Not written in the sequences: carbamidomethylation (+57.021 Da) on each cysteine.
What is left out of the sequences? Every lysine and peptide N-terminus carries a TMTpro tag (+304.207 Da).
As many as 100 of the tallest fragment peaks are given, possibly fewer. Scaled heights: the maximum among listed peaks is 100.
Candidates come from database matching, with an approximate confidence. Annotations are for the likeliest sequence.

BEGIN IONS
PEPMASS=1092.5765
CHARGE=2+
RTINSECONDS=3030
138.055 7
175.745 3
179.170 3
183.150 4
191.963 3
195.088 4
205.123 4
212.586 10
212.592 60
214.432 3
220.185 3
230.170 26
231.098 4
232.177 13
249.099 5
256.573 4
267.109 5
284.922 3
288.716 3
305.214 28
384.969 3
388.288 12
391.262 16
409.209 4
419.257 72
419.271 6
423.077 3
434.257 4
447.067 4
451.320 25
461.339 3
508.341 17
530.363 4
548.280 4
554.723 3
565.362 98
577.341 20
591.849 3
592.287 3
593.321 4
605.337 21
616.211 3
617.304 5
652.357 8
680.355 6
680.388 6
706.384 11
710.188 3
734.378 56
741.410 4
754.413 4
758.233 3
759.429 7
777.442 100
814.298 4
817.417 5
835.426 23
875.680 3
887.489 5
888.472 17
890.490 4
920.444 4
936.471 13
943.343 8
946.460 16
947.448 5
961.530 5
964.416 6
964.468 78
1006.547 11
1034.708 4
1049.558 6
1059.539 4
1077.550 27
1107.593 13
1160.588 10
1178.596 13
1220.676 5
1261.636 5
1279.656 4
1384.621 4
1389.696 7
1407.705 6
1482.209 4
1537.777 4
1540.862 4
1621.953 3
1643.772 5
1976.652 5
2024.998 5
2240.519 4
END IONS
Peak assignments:
| m/z | ion |
|---|---|
| 231.098 | internal-ET |
| 305.214 | tag ion |
| 391.262 | a_1 |
| 419.257 | b_1 |
| 451.320 | y_1 |
| 508.341 | y_2 |
| 565.362 | y_3 |
| 577.341 | a_2 |
| 605.337 | b_2 |
| 680.388 | y_4 |
| 706.384 | a_3 |
| 734.378 | b_3 |
| 759.429 | y_5-H2O |
| 777.442 | y_5 |
| 817.417 | b_4-H2O |
| 835.426 | b_4 |
| 887.489 | y_6-H2O |
| 888.472 | y_6-NH3 |
| 936.471 | a_5 |
| 946.460 | b_5-H2O |
| 947.448 | b_5-NH3 |
| 964.468 | b_5 |
| 1006.547 | y_7 |
| 1049.558 | a_6 |
| 1059.539 | b_6-H2O |
| 1077.550 | b_6 |
| 1107.593 | y_8 |
| 1160.588 | b_7-H2O |
| 1178.596 | b_7 |
| 1220.676 | y_9 |
| 1261.636 | b_8-H2O |
| 1279.656 | b_8 |
| 1389.696 | b_9-H2O |
| 1407.705 | b_9 |
Candidates, best first: {"NWETEITTQPDGGK": "very high"}
Chemical formula: C83[13C]14H152N20[15N]4O32
Explained intensity: 69%

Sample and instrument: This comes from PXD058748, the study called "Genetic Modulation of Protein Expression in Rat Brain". This one is from Rattus norvegicus. Experimental condition: material: whole brain. Enzyme: trypsin. Instrument: Orbitrap Fusion; fragmentation: HCD.